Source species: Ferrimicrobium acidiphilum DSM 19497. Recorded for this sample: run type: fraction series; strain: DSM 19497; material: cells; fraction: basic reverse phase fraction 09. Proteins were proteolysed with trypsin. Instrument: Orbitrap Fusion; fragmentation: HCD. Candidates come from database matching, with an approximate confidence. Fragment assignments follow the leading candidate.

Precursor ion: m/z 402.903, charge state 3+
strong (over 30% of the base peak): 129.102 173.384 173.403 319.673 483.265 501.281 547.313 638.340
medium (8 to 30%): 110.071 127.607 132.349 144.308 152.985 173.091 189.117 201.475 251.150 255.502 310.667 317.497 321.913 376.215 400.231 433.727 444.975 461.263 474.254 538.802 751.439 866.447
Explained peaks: y2 +PG = 173.091; y4 +AR = 400.231; y5 +T = 501.281; y6 +H = 638.340; y6^2 = 319.673; y7^2 +I = 376.215; y8 +D = 866.447; y8^2 = 433.727; y9^2 +V = 483.265; y10^2 +K = 547.313; y6-H2O^2 = 310.667; y9-H2O^2 = 474.254; y10-NH3^2 = 538.802; int IH = 251.150; imm. H = 110.071
Likeliest peptide: LKVDIHTARPG (0.99)
Modifications: none
Bond coverage: 8 of 10
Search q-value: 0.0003
Species: Ferrimicrobium acidiphilum
Termini: one end was not made by the enzyme